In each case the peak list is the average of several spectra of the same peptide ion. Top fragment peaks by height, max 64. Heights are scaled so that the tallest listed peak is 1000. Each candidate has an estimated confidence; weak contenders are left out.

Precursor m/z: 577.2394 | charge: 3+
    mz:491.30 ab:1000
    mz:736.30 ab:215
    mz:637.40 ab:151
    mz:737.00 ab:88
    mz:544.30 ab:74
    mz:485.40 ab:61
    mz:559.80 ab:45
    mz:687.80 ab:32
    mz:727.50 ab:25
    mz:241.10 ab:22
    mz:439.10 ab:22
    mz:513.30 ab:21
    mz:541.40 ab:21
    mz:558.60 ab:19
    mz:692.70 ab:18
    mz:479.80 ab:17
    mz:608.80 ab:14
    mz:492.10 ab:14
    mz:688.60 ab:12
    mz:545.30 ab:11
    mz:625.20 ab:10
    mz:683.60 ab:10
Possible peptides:
1. EEPTGEETEADHEEK - confident
Mods: none | Elemental formula: C69H104N18O34 | Calculated monoisotopic mass: 1728.6962 Da | Matched intensity: 80% | Bonds covered: 4 of 14 | Taxon: Schizosaccharomyces pombe
Fragment assignments: b(2)-H2O 241.10, b(4)-H2O 439.10, y(13)^3+ 491.30, y(9)^2+ 544.30, y(11)^2+ 637.40, y(12)^2+ 687.80, y(13)^2+ 736.30

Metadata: Sample organism: Schizosaccharomyces pombe. The fragmentation method was CID. Fragment masses are of low resolution, good to about 0.5 m/z.